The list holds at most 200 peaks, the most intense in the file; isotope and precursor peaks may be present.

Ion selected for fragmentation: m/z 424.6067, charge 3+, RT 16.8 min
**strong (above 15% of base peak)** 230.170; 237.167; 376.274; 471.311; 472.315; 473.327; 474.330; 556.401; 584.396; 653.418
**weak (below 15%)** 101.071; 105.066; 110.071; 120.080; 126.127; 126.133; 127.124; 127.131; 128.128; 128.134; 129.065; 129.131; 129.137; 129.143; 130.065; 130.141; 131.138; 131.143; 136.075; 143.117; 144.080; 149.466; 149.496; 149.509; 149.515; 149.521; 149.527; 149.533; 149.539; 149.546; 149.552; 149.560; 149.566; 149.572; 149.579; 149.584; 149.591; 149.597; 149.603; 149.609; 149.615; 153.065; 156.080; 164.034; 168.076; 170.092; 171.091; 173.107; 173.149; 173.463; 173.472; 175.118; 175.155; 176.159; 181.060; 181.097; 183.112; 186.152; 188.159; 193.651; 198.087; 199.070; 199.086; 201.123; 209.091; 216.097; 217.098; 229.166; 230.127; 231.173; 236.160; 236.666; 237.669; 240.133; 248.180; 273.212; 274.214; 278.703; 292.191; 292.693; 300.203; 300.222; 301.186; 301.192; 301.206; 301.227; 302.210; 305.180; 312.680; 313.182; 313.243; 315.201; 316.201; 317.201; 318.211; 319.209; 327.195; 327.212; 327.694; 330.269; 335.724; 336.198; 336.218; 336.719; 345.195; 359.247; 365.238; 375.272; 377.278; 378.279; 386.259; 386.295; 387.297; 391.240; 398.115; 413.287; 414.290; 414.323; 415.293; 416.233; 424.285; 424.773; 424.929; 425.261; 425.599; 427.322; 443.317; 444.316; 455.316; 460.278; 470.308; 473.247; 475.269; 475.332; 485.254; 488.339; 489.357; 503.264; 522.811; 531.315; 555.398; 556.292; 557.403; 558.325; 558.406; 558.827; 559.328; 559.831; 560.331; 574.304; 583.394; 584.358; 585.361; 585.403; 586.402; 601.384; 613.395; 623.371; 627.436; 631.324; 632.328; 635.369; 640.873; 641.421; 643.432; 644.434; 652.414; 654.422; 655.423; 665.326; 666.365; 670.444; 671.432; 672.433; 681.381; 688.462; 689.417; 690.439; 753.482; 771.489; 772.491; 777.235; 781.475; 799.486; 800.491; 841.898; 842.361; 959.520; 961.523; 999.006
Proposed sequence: [TMT6plex]-IGATVQPK[TMT6plex]
Confidence: high, 85%
Mods: a TMT 6/10/11-plex tag on the N-terminus and a TMT 6/10/11-plex tag on K8; Formula: C52[13C]8H104N12[15N]2O15; Calculated monoisotopic mass: 1270.8015 Da; Precursor error: -2.5 ppm; Share of listed intensity explained: 66%; Cleavages seen: 4 of 7; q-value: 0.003; Protein match: Actin cytoskeleton-regulatory complex protein SLA1 (CTHT_0003190, G0RZJ6); Residues: 677-684; Measured neutral mass: 1270.798 Da
Fragment ions: y2 (473.327), b3 (471.311), y1 (376.274), b3 isotope (472.315), b5-H2O (653.418), y2 isotope (474.330), cleaved tag (230.170), y2++ (237.167), reporter (126.127), reporter (127.131), reporter (130.141), b5 (671.432), reporter (129.137), reporter (131.138), reporter (127.124), reporter (128.134), reporter (128.128), reporter (129.131), y3-NH3 (584.358), b5-H2O isotope (654.422), y1 isotope (377.278), y2++ isotope (237.669), b5 isotope (672.433), a3 (443.317), a5 (643.432), Q immonium (101.071), y2 2nd isotope (475.332), b6 (799.486), y3-NH3 isotope (585.361), a6 (771.489), cleaved tag isotope (231.173), b6 isotope (800.491), y2-H2O (455.316), internal GA (129.065), y3 (601.384), b6-H2O (781.475), internal TV-H2O (183.112), a5 isotope (644.434), y1-NH3 (359.247), b5-H2O 2nd isotope (655.423), internal TV (201.123), a6 isotope (772.491), reporter (131.143), y1 2nd isotope (378.279), reporter (126.133), reporter (129.143), a3 isotope (444.316)

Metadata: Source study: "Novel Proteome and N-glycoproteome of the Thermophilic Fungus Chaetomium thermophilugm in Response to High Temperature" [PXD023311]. The sample was obtained from Thermochaetoides thermophila. Conditions of this sample: strain: CGMCC 3.17990; material: mycelium; medium: CCM medium; time: 3 days growth; temperature: 30, 50 and 55 °C mixed in one TMT set; fraction: 3. Protein cleavage by trypsin. Instrument: Q Exactive Plus, HCD.